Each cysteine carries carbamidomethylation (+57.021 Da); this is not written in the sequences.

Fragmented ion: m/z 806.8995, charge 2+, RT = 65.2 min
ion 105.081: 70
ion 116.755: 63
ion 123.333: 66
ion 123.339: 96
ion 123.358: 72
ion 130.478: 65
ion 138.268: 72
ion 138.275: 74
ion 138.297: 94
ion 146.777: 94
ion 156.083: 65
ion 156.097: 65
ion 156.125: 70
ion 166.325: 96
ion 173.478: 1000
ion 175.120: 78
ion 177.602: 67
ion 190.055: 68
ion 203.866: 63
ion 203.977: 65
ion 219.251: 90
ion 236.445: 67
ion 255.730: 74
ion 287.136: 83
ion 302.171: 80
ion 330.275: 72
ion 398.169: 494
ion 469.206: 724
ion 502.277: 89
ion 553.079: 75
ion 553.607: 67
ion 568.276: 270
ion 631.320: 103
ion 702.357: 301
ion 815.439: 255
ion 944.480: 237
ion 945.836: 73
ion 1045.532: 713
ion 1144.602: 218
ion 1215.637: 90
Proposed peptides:
* [Gln->pyro-Glu]-QSAQAVTELAEQAQR 99%
Modified residues: cyclisation to pyroglutamate on the N-terminus | Monoisotopic mass: 1611.7853 Da | Mass error: -0.5 ppm | Intensity explained: 56% | Bond coverage: 9 of 14 | Source protein: Methyl-accepting chemotaxis protein (DVU_1857, Q72AY3) | Taxon: Nitratidesulfovibrio vulgaris | Observed mass: 1611.784 Da
Assignments: y1 (175.120), SAQ internal (287.136), b4 (398.169), b5 (469.206), y4 (502.277), b6 (568.276), y5 (631.320), y6 (702.357), y7 (815.439), y8 (944.480), y9 (1045.532), y10 (1144.602), y11 (1215.637)

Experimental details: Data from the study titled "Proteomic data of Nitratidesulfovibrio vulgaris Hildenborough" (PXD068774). This one is from Nitratidesulfovibrio vulgaris str. Hildenborough. Recorded for this sample: strain: Hildenborough DSM 644; material: whole cell pellet; treatment: no sulfamethoxazole; dose: 0 µM; medium: hydrogen, acetate, sulfate; time: day 31, late stationary phase; extract: tryptic digest of crude extract. Enzymatic digestion was performed using trypsin. Recorded with HCD fragmentation (instrument: Orbitrap Fusion).